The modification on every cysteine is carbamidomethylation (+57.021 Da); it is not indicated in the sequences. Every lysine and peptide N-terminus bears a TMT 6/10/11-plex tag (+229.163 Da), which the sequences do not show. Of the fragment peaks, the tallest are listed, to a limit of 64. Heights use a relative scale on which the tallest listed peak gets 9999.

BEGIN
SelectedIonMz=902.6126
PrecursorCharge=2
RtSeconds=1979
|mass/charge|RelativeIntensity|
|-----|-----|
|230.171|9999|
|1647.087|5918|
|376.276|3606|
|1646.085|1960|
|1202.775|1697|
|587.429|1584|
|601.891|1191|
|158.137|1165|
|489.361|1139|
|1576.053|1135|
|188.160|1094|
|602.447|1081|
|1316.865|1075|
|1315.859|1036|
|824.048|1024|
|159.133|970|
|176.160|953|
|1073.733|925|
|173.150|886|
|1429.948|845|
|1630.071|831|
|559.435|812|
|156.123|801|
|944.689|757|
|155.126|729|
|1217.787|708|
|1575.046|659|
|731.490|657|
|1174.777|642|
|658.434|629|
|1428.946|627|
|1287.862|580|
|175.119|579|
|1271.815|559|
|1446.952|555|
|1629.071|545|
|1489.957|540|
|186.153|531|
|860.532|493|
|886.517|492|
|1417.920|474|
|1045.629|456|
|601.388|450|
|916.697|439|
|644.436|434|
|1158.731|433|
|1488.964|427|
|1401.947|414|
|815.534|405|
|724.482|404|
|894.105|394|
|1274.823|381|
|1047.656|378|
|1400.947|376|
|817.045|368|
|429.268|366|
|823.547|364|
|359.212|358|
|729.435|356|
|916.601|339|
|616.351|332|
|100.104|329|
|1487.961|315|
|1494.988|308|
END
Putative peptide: KKEELLK, 0.45; or KKEEIIK, 0.45; or KKEEILK, 0.05
Interpreted peaks, taking the likeliest candidate:
230.171: intact tag
376.276: y1+
489.361: y2+
559.435: a1+
587.429: b1+
601.891: b4++
602.447: y3+
616.351: int(KEE)
658.434: b5++
729.435: int(KEEL)
731.490: y4+
860.532: y5+
894.105: p-NH3++
916.697: a2+
944.689: b2+
1073.733: b3+
1174.777: a4+
1202.775: b4+
1217.787: y6+
1287.862: a5+
1315.859: b5+
1316.865: b5+ M+1
1400.947: a6+
1401.947: a6+ M+1
1428.946: b6+
1429.948: b6+ M+1

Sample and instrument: Taxon: Mus musculus. Recorded for this sample: material: skeletal muscle. The peptides result from digestion with trypsin. Which instrument? Q Exactive HF.